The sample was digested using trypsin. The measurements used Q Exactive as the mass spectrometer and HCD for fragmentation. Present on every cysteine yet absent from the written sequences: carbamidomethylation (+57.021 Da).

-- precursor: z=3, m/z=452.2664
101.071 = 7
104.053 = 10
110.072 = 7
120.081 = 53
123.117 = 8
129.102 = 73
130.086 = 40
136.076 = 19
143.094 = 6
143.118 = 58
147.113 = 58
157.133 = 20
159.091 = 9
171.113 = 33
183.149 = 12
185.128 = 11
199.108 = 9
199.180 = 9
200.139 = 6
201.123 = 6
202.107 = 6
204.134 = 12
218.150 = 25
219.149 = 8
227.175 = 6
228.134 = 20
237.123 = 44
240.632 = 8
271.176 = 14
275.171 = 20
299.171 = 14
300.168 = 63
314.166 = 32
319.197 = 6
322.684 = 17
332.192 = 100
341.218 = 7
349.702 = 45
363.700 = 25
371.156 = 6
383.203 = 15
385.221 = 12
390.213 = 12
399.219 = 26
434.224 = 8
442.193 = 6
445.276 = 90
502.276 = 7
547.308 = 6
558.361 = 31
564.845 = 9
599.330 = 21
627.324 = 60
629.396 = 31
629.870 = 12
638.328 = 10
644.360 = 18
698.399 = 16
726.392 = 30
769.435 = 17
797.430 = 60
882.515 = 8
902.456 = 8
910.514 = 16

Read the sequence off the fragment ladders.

The precursor has m/z 452.2664 and charge 3+, which gives a neutral mass of 1353.777 Da.

y-ion series, C-terminus onward, starting at 19.018 (water plus a proton):
y1 147.113: +128.095 = K
y2 218.150: +71.037 = A
y3 275.171: +57.021 = G
y4 332.192: +57.021 = G
y5 445.276: +113.084 = L/I
y6 558.361: +113.085 = L/I
y7 629.396: +71.035 = A
MH+ - last y ion: 725.39 = an unresolved gap

b fragments, read from the N-terminus, starting with one proton (1.007):
b? 383.203: +382.196 = an unresolved gap
b? 627.324: +244.121 = a gap that could be F + P, or L/I + M
b? 726.392: +99.068 = V
b? 797.430: +71.038 = A
b? 910.514: +113.084 = L/I

Partial sequence: {382.196}{244.121}VALLGGAK. Mass does not tell L from I, so L stands for either.

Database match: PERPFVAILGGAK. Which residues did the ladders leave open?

- PER: calculated 382.196, observed 382.196
- PF: calculated 244.121, observed 244.121
Its calculated mass is 1353.777 Da, and the precursor gives 1353.777.

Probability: 99%
Fragment matches: 147.11 [y1]; 218.15 [y2]; 275.17 [y3]; 332.19 [y4]; 445.28 [y5]; 558.36 [y6]; 629.40 [y7]; 564.85 [y11^2+]; 383.20 [b3]; 240.63 [b4^2+]; 627.32 [b5]; 314.17 [b5^2+]; 726.39 [b6]; 363.70 [b6^2+]; 797.43 [b7]; 399.22 [b7^2+]; 910.51 [b8]; 129.10 [y1-H2O]; 130.09 [y1-NH3]; 200.14 [y2-H2O]; 201.12 [y2-NH3]; 390.21 [b7-H2O^2+]; 199.11 [a2]; 599.33 [a5]; 698.40 [a6]; 769.44 [a7]; 882.52 [a8]; 143.12 [internal VA-CO]; 157.13 [internal AI-CO]; 171.11 [internal VA]; 185.13 [internal AI]; 199.18 [internal IL-CO]; 227.18 [internal IL]; 228.13 [internal LGG]; 299.17 [internal LGGA]; 341.22 [internal ILGG]; 120.08 [imm(F)]